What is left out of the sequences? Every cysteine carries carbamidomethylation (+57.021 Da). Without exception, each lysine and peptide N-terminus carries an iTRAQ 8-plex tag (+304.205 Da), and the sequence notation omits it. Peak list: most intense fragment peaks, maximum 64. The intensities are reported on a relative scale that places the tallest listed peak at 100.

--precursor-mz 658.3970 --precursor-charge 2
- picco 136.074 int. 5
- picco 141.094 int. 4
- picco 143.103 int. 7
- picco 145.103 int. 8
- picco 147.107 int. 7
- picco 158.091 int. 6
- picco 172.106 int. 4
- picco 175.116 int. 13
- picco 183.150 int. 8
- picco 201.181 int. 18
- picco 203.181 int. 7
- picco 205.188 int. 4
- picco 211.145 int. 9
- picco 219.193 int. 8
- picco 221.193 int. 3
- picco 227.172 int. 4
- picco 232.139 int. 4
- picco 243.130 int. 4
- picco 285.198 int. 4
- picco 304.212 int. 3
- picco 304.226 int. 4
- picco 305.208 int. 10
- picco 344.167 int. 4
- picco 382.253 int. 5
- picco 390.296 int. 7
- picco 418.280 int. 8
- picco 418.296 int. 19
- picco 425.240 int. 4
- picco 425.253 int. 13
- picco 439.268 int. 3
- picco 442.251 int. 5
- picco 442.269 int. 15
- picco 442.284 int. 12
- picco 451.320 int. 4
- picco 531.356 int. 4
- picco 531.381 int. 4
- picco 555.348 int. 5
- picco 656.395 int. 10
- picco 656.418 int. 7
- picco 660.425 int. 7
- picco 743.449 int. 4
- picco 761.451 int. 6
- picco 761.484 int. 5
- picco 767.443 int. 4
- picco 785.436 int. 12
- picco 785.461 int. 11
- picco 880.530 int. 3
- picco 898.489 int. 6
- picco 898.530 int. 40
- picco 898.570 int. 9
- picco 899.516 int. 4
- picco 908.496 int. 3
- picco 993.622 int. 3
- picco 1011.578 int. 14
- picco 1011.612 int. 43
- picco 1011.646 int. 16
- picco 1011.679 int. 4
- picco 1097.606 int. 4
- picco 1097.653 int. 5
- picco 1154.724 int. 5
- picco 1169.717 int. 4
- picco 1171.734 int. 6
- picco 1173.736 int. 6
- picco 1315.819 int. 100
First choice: ILETIPLGR (0.99)
PTMs: only the fixed ones
Molecular formula: C53[13C]7H106N15[15N]O16
Calculated monoisotopic mass: 1314.8178 Da
Matched intensity: 46%
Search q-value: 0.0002
Residues the ladder does not order: P6-L7
Annotation: 1315.82: precursor+ | 898.53: y8+ | 418.30: b1+ | 175.12: y1+ | 425.25: y4-NH3+ | 442.28: y4+ | 785.46: y7+ | 305.21: intact tag | 660.43: b3+ | 656.42: y6+ | 390.30: a1+ | 158.09: y1-NH3+ | 555.35: y5+ | 761.48: b4+ | 531.38: b2+ | 232.14: y2+ | 767.44: y7-H2O+ | 743.45: b4-H2O+ | 880.53: y8-H2O+

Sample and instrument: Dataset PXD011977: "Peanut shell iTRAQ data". Organism: Arachis hypogaea. The sample: run type: fraction series; material: shell; extract: high-pH reversed-phase peptide fraction; itraq channels: mixed treatment conditions. Proteolysis was carried out with trypsin. Acquisition was done on TripleTOF 5600.